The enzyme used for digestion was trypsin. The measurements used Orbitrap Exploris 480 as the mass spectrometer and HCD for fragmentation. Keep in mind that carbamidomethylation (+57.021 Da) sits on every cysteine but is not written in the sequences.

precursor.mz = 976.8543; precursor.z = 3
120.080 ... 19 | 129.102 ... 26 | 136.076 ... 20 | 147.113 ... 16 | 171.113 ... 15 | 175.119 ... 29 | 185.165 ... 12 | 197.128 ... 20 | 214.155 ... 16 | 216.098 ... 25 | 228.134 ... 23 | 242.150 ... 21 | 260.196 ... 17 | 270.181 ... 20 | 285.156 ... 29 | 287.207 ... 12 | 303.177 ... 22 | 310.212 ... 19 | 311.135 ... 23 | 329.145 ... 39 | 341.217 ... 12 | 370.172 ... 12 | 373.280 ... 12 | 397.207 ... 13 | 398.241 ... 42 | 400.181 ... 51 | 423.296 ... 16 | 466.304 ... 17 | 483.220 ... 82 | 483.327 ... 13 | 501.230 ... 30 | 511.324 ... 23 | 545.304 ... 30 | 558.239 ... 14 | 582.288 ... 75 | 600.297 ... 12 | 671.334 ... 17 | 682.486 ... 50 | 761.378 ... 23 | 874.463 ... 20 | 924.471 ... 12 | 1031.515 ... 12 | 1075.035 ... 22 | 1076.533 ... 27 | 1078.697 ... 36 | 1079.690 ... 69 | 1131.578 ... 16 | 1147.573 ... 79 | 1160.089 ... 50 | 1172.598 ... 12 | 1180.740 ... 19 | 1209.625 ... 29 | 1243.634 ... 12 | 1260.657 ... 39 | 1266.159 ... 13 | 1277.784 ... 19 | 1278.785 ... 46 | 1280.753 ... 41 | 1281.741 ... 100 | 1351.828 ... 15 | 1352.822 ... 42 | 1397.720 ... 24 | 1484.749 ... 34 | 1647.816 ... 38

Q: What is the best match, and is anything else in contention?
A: LGVQLVGLSVDSIYSHIAW[+15.9949]LTDIEQR
Assignment confidence: very likely

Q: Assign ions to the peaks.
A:
b13: 1281.741
y9: 1147.573
y20^2: 1160.089
b4: 398.241
y10: 1260.657
y13: 1647.816
y12: 1484.749
y4: 545.304
internal-GVQ: 285.156
y1: 175.119
y21^2: 1209.625
y8: 1076.533
y11: 1397.720
b5: 511.324
internal-VQ: 228.134
y6: 761.378
y18^2: 1075.035
y2: 303.177
internal-QL: 242.150
b3: 270.181
y7: 874.463
imm Y: 136.076
y19^2: 1131.578
internal-QL-CO: 214.155
b2: 171.113
a5: 483.327
y22^2: 1266.159
y15^2: 924.471
y10-NH3: 1243.634
y17^2: 1031.515
internal-VQL: 341.217

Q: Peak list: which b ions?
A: b2, b3, b4, b5 and b13.

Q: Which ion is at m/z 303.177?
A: Identity of m/z 303.177: y2 - the last 2 residues (QR), charge 1+.

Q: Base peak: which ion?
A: The peak at m/z 1281.741 is the ion b13, which here means the first 13 residues (LGVQLVGLSVDSI), charge 1+.